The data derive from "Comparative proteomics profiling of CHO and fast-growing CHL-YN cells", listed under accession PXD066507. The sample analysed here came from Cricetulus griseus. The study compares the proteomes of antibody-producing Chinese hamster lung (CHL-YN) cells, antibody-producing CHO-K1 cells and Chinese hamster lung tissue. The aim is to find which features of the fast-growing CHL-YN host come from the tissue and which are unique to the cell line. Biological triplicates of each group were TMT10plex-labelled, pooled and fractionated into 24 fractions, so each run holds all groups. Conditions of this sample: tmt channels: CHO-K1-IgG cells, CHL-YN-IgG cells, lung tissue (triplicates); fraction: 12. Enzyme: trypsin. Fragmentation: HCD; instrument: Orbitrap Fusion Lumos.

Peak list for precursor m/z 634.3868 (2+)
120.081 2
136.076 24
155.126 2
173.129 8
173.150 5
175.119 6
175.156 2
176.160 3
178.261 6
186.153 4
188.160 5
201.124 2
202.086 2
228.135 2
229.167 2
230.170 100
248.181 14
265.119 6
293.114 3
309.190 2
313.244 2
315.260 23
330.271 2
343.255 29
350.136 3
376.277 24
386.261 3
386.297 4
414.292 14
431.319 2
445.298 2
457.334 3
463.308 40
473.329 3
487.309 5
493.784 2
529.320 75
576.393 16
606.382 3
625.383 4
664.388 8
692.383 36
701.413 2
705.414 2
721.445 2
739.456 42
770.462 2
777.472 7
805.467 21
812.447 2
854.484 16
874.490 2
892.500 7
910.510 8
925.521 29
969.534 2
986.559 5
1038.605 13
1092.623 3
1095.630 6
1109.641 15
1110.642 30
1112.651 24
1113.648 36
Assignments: 376.28: y(1) +K[TMT6plex] | 463.31: y(2) +S | 576.39: y(3) +I | 739.46: y(4) +Y | 854.48: y(5) +D | 925.52: y(6) +A | 343.26: b(1) +[TMT6plex]-L | 414.29: b(2) +A | 529.32: b(3) +D | 692.38: b(4) +Y | 805.47: b(5) +I | 892.50: b(6) +S | 445.30: y(2)-18 | 721.45: y(4)-18 | 874.49: b(6)-18 | 315.26: a(1) | 386.30: a(2) | 664.39: a(4) | 777.47: a(5) | 625.38: prec-18^2 | 173.13: int. IS-28 | 201.12: int. IS | 350.14: int. ADY | 136.08: immonium Y | 230.17: whole tag
Candidates, best first:
  [TMT6plex]-LADYISK[TMT6plex] (near certain, 99%)
Monoisotopic mass: 1266.7589 Da
Bonds covered: 6 of 6
Source protein: PRA1 family protein (Arl6ip5, G3GS61)
Protein positions: 179-185
Taxon: Cricetulus griseus
Residues the ladder does not order: none